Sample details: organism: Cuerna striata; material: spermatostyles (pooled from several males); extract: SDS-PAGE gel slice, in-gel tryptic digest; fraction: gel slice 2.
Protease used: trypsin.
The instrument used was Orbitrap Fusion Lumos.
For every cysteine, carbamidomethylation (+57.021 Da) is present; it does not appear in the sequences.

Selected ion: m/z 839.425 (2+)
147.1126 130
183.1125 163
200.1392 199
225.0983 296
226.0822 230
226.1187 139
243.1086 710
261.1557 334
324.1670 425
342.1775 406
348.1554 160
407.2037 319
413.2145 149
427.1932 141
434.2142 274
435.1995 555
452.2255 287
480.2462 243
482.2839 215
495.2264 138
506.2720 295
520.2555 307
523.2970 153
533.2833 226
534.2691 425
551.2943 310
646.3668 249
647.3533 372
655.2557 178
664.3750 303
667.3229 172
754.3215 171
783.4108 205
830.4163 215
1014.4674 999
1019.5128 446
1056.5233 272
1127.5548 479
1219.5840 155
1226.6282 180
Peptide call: QVSHVLPSYFCVNK (prob. 0.99)
Elemental formula: C76H116N20O21S
Bond coverage: 7 of 13
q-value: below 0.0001
Neutral mass: 1676.835 Da
Peak identities: y1 (147.1126); a2 (200.1392); int. SH (225.0983); y2 (261.1557); int. VSH (324.1670); int. PSY (348.1554); b4-H2O (434.2142); b4-NH3 (435.1995); b4 (452.2255); int. PSYF (495.2264); b9++ (506.2720); y4 (520.2555); a5 (523.2970); b5-H2O (533.2833); b5-NH3 (534.2691); b5 (551.2943); b6-H2O (646.3668); b6-NH3 (647.3533); int. PSYFC (655.2557); b6 (664.3750); y5 (667.3229); int. PSYFCV (754.3215); precursor-H2O++ (830.4163); y8 (1014.4674); y9 (1127.5548); y10 (1226.6282)
Probably mixed in: NQVAMNPNNTIFDAK (2+), giving b2 (243.1086); b3 (342.1775); b4 (413.2145); y4 (480.2462); y9 (1019.5128)